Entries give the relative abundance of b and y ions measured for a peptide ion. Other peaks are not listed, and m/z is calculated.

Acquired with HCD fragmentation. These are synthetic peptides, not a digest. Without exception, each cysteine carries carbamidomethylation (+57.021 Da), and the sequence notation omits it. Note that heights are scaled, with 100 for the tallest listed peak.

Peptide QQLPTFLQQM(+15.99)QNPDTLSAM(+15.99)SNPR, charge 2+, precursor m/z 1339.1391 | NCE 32
175.119 27 y1
257.124 19 b2
272.172 59 y2
370.208 19 b3
386.215 6 y3
473.247 5 y4
620.282 36 y5
691.319 25 y6
778.351 42 y7
828.461 11 b7
891.435 9 y8
992.483 14 y9
1084.579 11 b9
1154.538 21 y20++
1204.563 100 y11
1318.606 22 y12
1721.758 15 y15

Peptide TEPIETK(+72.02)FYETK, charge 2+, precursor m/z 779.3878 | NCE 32
147.113 32 y1
231.098 57 b2
248.160 46 y2
328.150 9 b3
377.203 17 y3
441.234 16 b4
494.753 1 y7++
540.266 33 y4
591.290 9 b9++
615.816 5 y9++
664.343 66 y10++
687.335 24 y5
887.451 18 y6
988.499 47 y7
1018.509 15 b8
1117.541 100 y8
1181.573 3 b9
1230.625 28 y9
1327.678 40 y10

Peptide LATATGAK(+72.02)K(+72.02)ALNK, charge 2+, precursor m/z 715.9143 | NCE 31
147.113 28 y1
185.128 9 b2
261.156 5 y2
286.176 1 b3
357.213 77 b4
374.240 3 y3
445.277 100 y4
529.298 2 b10++
537.811 1 y9++
573.330 1 y10++
645.393 2 y5
786.436 1 b8
845.509 1 y6
916.546 2 y7
973.568 9 y8
986.552 1 b9
1074.615 6 y9
1145.652 1 y10
1246.700 2 y11

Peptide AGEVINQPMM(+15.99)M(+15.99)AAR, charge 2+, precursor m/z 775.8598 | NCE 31
129.066 28 b2
175.119 56 y1
246.156 9 y2
258.108 100 b3
357.177 77 b4
420.182 7 y7++
464.229 7 y4
470.261 13 b5
584.304 9 b6
611.264 12 y5
712.362 26 b7
839.357 75 y7
967.416 7 y8
1081.459 27 y9
1194.543 20 y10
1293.611 5 y11

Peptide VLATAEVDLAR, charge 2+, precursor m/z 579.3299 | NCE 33
175.119 94 y1
213.160 100 b2
246.156 5 y2
284.197 7 b3
359.240 18 y3
474.267 10 y4
573.336 16 y5
702.378 23 y6
773.415 28 y7
874.463 38 y8
945.500 68 y9
1058.584 7 y10

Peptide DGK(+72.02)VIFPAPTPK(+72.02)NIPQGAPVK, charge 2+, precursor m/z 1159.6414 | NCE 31
147.113 2 y1
173.056 1 b2
246.181 1 y2
343.234 20 y3
373.172 100 b3
414.271 2 y4
471.293 4 y5
472.240 83 b4
585.324 31 b5
599.351 2 y6
610.854 13 y11++
696.404 44 y7
709.904 15 y13++
732.393 16 b6
745.422 4 y14++
793.949 26 y15++
809.488 6 y8
829.445 1 b7
860.469 1 b15++
867.483 22 y16++
900.483 6 b8
923.531 6 y9
924.025 1 y17++
1037.054 4 b19++
1098.583 1 b10
1220.700 22 y11
1321.747 2 y12
1418.800 32 y13
1489.837 4 y14
1586.890 57 y15
1622.879 1 b14
1733.958 13 y16
1847.043 6 y17

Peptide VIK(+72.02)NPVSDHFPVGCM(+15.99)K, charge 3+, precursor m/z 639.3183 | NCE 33
147.113 74 y1
213.160 89 b2
294.148 46 y2
413.276 100 b3
427.699 44 y7++
511.200 19 y4
527.319 23 b4
707.321 28 y6
854.390 36 y7

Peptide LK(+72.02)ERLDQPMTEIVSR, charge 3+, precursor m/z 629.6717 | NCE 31
175.119 100 y1
222.129 2 b3++
262.151 7 y2
302.177 1 y5++
314.207 70 b2
361.219 32 y3
414.235 53 b6++
418.221 5 y7++
443.250 1 b3
466.747 8 y8++
474.303 23 y4
478.264 56 b7++
526.790 9 b8++
599.351 24 b4
603.346 26 y5
704.394 80 y6
712.435 4 b5
722.882 4 y12++
787.404 66 y13++
827.462 35 b6
835.434 19 y7
932.487 58 y8
955.521 74 b7
1183.614 4 b9
1284.662 1 b10